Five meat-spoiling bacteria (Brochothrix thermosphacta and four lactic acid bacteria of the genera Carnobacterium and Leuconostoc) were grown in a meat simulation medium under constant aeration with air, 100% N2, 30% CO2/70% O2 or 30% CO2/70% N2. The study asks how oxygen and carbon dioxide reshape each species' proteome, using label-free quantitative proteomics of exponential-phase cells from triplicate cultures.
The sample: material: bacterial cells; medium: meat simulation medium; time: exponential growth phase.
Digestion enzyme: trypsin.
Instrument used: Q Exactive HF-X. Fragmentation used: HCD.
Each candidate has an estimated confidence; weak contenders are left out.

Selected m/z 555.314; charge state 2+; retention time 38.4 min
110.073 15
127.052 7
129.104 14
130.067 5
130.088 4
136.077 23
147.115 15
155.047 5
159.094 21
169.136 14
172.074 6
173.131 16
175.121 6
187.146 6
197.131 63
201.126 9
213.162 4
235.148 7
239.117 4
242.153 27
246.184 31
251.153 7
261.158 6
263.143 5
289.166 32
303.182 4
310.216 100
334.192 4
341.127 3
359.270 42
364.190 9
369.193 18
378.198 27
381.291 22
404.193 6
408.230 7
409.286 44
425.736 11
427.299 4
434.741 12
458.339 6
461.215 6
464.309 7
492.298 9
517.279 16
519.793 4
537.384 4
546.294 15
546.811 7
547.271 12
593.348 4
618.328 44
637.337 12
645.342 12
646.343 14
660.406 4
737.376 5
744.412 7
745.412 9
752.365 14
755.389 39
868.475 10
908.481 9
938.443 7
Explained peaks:
175.121 → y1 +R
289.166 → y3 +GG
404.193 → y4 +D
517.279 → y5 +I
618.328 → y6 +T
755.389 → y7 +H
378.198 → y7++
868.475 → y8 +L
434.741 → y8++
519.793 → y10++ +GI
242.153 → b3 +AGI
492.298 → b5 +LH
593.348 → b6 +T
737.376 → y7-H2O
369.193 → y7-H2O++
425.736 → y8-H2O++
110.073 → Imm-H
Candidate: AGILHTIDGGR
Confidence in the match: very strong, 99%
Explained intensity: 30%; Measured neutral mass: 1108.613 Da; Order taken from the database: G2-I3